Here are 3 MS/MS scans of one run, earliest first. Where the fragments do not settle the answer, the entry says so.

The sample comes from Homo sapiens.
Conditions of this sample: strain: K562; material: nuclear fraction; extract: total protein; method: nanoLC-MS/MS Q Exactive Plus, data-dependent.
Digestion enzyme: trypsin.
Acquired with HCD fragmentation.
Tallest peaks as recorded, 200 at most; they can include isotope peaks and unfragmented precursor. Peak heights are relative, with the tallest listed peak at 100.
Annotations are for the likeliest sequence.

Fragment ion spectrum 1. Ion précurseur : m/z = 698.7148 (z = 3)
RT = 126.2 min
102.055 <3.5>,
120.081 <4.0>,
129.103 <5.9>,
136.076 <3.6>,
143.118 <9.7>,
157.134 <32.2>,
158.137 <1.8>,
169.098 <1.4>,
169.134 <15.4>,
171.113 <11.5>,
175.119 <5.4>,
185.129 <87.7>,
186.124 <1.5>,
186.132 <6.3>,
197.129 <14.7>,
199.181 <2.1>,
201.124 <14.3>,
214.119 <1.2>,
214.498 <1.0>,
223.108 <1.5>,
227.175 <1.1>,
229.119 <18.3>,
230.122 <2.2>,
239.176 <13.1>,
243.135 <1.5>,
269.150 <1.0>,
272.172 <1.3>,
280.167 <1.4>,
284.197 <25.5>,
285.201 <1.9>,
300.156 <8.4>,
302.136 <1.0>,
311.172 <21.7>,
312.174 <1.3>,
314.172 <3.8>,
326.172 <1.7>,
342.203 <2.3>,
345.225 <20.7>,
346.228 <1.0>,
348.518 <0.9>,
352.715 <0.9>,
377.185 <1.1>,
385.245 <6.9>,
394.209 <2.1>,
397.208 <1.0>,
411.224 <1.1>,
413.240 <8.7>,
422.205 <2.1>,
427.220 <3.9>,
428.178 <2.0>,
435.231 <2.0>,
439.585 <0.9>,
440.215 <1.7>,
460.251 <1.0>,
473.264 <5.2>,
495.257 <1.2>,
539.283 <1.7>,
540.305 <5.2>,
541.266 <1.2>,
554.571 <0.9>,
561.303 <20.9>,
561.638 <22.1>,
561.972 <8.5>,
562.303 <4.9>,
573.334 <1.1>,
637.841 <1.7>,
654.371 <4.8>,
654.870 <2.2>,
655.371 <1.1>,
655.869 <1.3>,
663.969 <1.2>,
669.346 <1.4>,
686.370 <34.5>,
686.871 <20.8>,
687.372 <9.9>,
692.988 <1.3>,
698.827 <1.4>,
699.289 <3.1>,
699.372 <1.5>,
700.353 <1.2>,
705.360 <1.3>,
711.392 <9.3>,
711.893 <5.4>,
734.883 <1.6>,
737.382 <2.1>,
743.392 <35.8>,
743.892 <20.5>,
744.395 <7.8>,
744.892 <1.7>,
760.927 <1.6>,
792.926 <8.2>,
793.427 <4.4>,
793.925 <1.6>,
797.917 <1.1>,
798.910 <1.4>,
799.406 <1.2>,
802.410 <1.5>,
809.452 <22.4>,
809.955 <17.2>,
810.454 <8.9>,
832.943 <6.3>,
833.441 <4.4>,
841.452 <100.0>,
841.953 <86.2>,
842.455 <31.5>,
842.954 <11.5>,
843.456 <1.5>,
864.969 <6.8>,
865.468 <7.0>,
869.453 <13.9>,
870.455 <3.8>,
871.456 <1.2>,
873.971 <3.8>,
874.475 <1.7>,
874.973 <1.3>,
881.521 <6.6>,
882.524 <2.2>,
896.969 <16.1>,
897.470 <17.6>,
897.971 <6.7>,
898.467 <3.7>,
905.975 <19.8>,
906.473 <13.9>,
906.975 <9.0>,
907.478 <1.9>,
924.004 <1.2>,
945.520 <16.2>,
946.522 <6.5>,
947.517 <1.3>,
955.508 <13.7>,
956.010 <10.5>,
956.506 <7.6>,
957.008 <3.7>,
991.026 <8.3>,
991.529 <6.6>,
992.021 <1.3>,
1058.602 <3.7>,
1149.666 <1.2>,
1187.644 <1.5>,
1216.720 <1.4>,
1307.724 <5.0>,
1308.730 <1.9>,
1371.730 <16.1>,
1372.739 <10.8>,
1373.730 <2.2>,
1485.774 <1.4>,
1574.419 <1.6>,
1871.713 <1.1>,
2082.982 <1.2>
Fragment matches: 175.119 is y1, 345.225 is y3, 460.251 is y4, 573.334 is y5, 945.520 is y8, 473.264 is y8^2+, 1058.602 is y9, 1187.644 is y10, 637.841 is y11^2+, 1371.730 is y12, 686.370 is y12^2+, 1485.774 is y13, 743.392 is y13^2+, 792.926 is y14^2+, 841.452 is y15^2+, 905.975 is y16^2+, 955.508 is y17^2+, 991.026 is y18^2+, 185.129 is b2, 284.197 is b3, 413.240 is b4, 881.521 is y8-64, 654.371 is y12-64^2+, 711.392 is y13-64^2+, 734.883 is y13-17^2+, 760.927 is y14-64^2+, 809.452 is y15-64^2+, 832.943 is y15-17^2+, 873.971 is y16-64^2+, 896.969 is y16-18^2+, 157.134 is a2, 385.245 is a4, 143.118 is AV-28 internal, 169.134 is PV-28 internal, 171.113 is AV internal, 186.124 is VN-28 internal, 197.129 is PV internal, 201.124 is VE-28 internal, 214.119 is VN internal, 229.119 is VE internal, 243.135 is EL internal, 300.156 is AVE internal, 311.172 is PVN internal, 326.172 is VEP internal, 397.208 is AVEP internal, 427.220 is PSEL internal, 428.178 is NPSE internal, 440.215 is EPVN internal, 495.257 is PVNPS internal, 102.055 is E immonium, 158.137 is a2 isotope, 186.132 is b2 isotope, 230.122 is VE internal isotope, 285.201 is b3 isotope, 312.174 is PVN internal isotope, 346.228 is y3 isotope, 654.870 is y12-64^2+ isotope, 655.371 is y12-64^2+ 2nd isotope, 655.869 is y12-64^2+ 3rd isotope, 686.871 is y12^2+ isotope, 687.372 is y12^2+ 2nd isotope, 711.893 is y13-64^2+ isotope, 743.892 is y13^2+ isotope, 744.395 is y13^2+ 2nd isotope, 744.892 is y13^2+ 3rd isotope, 793.427 is y14^2+ isotope, 793.925 is y14^2+ 2nd isotope, 809.955 is y15-64^2+ isotope, 810.454 is y15-64^2+ 2nd isotope, 833.441 is y15-17^2+ isotope, 841.953 is y15^2+ isotope, 842.455 is y15^2+ 2nd isotope, 842.954 is y15^2+ 3rd isotope, 874.475 is y16-64^2+ isotope, 874.973 is y16-64^2+ 2nd isotope, 882.524 is y8-64 isotope, 897.470 is y16-18^2+ isotope, 897.971 is y16-18^2+ 2nd isotope, 898.467 is y16-18^2+ 3rd isotope, 906.473 is y16^2+ isotope, 906.975 is y16^2+ 2nd isotope, 907.478 is y16^2+ 3rd isotope, 946.522 is y8 isotope, 956.010 is y17^2+ isotope, 956.506 is y17^2+ 2nd isotope, 957.008 is y17^2+ 3rd isotope, 991.529 is y18^2+ isotope, 1372.739 is y12 isotope
Call: IAVEPVNPSELPKM[+15.9949]LDGLR
Match probability: 0.99
Theoretical neutral mass: 2093.1191 Da
Cleavages seen: 15 of 18
Protein match: 116 kDa U5 small nuclear ribonucleoprotein component (EFTUD2, Q15029)
Taxon: Homo sapiens

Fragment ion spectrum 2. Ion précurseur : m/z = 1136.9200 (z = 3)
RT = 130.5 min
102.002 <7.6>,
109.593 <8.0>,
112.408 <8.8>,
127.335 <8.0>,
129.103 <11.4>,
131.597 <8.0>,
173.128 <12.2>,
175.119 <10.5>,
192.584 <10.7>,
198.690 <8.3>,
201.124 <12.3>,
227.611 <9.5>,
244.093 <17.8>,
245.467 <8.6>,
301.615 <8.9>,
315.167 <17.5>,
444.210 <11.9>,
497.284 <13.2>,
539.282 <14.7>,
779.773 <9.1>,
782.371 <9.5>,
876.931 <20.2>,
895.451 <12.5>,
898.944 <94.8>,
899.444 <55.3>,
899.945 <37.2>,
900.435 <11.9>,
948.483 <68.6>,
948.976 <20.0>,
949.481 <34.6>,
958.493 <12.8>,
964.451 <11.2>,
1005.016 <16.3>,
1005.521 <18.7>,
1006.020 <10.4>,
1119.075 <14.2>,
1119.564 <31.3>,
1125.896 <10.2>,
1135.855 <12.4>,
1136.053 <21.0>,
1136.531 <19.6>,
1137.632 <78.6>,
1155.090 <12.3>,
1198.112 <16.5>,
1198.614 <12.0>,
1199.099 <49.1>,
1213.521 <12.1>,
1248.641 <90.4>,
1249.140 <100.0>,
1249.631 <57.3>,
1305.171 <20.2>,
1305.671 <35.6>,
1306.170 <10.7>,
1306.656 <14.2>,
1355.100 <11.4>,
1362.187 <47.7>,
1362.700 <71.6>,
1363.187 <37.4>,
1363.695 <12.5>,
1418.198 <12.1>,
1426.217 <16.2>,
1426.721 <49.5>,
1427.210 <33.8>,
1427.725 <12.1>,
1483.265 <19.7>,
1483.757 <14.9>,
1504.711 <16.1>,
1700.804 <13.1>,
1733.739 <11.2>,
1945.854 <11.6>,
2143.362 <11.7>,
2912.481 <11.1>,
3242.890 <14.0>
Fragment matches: 175.119 is y1, 898.944 is y15^2+, 948.483 is y16^2+, 1005.016 is y17^2+, 1119.075 is y19^2+, 1198.112 is y21^2+, 1248.641 is y22^2+, 1305.171 is y23^2+, 1362.187 is y24^2+, 1426.217 is y25^2+, 201.124 is b2, 315.167 is b3, 444.210 is b4, 539.282 is b5-18, 782.371 is b7-17, 895.451 is b8-17, 173.128 is a2, 244.093 is NE internal, 899.444 is y15^2+ isotope, 899.945 is y15^2+ 2nd isotope, 1005.521 is y17^2+ isotope, 1006.020 is y17^2+ 2nd isotope, 1198.614 is y21^2+ isotope, 1249.140 is y22^2+ isotope, 1249.631 is y22^2+ 2nd isotope, 1305.671 is y23^2+ isotope, 1306.170 is y23^2+ 2nd isotope, 1362.700 is y24^2+ isotope, 1426.721 is y25^2+ isotope
Call: TVNELQNLTSAEVIVPRDQTPDENEEVIVR via the M+1 peak
Match probability: 0.75
Alternative assignments: TVNELQ[+0.9840]NLTSAEVIVPRDQTPDENEEVIVR (0.15)
Protein match: Insulin-like growth factor 2 mRNA-binding protein 2 (IGF2BP2, Q9Y6M1)
Taxon: Homo sapiens

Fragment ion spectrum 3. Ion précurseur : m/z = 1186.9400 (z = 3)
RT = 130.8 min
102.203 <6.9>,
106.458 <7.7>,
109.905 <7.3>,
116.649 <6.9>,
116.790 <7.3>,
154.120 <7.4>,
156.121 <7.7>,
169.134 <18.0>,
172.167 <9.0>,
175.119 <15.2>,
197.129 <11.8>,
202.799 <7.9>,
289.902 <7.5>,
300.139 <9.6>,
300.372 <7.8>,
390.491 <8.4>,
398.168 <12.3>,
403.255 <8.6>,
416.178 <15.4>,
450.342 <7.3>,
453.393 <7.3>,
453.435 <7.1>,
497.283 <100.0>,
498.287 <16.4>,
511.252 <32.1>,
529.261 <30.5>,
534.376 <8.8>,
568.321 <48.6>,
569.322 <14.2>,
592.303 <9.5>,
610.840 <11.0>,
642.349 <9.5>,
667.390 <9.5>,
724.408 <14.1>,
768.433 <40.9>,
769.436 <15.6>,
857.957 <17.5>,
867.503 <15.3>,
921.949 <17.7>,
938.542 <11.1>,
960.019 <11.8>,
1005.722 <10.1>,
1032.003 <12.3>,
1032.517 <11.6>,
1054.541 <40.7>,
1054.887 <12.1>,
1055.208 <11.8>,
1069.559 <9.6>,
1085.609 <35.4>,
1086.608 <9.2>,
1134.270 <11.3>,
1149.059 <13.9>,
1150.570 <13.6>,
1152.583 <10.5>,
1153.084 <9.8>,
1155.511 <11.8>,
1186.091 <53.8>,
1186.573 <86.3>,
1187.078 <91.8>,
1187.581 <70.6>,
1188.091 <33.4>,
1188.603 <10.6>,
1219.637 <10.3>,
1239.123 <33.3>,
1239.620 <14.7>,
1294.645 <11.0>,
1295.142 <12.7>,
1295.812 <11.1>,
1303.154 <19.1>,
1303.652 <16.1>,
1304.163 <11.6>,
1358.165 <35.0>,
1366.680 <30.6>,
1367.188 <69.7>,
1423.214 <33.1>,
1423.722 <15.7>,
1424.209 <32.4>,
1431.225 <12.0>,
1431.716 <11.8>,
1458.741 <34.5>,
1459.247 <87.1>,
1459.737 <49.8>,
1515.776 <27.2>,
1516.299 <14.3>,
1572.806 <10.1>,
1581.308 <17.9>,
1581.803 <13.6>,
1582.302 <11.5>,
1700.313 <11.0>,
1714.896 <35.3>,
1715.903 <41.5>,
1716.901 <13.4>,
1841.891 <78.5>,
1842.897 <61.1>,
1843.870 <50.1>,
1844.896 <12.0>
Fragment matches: 175.119 is y1, 724.408 is y6, 610.840 is y11^2+, 1032.003 is y18^2+, 1239.123 is y22^2+, 1303.154 is y23^2+, 1367.188 is y24^2+, 1459.247 is y26^2+, 1515.776 is y27^2+, 416.178 is b5, 529.261 is b6, 642.349 is b7, 1294.645 is y23-17^2+, 1358.165 is y24-18^2+, 398.168 is b5-18, 511.252 is b6-18, 1239.620 is y22^2+ isotope, 1295.142 is y23-17^2+ isotope, 1303.652 is y23^2+ isotope, 1304.163 is y23^2+ 2nd isotope, 1459.737 is y26^2+ isotope
Call: EAGSALLALQQTALQ[+0.9840]EDQENINPEKAAPVQQPR
Match probability: 0.35
Alternative assignments: EAGSALLALQQ[+0.9840]TALQEDQENINPEKAAPVQQPR (0.15); EAGSALLALQQTALQEDQEN[+0.9840]INPEKAAPVQQPR (0.15); EAGSALLALQQTALQEDQENIN[+0.9840]PEKAAPVQQPR (0.10)